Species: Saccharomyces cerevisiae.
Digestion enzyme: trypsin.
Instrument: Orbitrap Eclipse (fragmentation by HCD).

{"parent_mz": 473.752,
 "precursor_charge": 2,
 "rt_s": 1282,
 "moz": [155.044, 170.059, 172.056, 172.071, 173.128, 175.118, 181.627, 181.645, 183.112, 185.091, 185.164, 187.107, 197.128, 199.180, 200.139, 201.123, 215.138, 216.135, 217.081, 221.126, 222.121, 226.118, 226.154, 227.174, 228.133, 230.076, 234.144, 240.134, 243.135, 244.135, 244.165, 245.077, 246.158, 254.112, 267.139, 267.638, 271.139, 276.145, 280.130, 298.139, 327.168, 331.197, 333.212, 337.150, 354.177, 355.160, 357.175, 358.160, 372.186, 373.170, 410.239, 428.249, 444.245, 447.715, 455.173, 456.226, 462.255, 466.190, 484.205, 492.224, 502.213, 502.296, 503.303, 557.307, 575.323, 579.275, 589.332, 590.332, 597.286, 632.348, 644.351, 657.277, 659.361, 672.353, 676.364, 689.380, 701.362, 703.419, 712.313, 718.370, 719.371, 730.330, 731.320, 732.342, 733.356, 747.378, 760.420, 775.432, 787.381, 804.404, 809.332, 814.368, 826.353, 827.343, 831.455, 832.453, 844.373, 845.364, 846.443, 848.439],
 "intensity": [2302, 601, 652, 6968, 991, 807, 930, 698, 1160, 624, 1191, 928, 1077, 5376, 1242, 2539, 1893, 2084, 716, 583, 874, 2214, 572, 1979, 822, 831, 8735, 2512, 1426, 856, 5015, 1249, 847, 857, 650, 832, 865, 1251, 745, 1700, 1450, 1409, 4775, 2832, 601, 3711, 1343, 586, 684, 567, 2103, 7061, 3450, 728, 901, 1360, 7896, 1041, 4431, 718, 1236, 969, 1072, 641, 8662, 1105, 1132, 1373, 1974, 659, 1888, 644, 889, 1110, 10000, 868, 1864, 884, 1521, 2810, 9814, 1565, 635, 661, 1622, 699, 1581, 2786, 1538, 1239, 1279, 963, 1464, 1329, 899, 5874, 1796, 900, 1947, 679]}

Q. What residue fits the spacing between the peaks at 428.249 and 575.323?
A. Observed 147.074, residue mass 147.068, matched to phenylalanine (F).

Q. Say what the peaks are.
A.
  244.165 y2 +PK
  331.197 y3 +S
  428.249 y4 +P
  575.323 y5 +F
  676.364 y6 +T
  775.432 y7 +V
  172.071 b2 +GN
  271.139 b3 +V
  372.186 b4 +T
  226.154 y2-H2O
  410.239 y4-H2O
  557.307 y5-H2O
  155.044 b2-NH3
  254.112 b3-NH3
  354.177 b4-H2O
  355.160 b4-NH3

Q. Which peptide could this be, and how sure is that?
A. GNVTFPSPK (prob. 99%)

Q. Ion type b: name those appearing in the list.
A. b2, b3 and b4.

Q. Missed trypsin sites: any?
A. Count: 0.

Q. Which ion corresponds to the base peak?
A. For m/z 676.364, the assignment is y6: the last 6 residues (TFPSPK), charge 1+.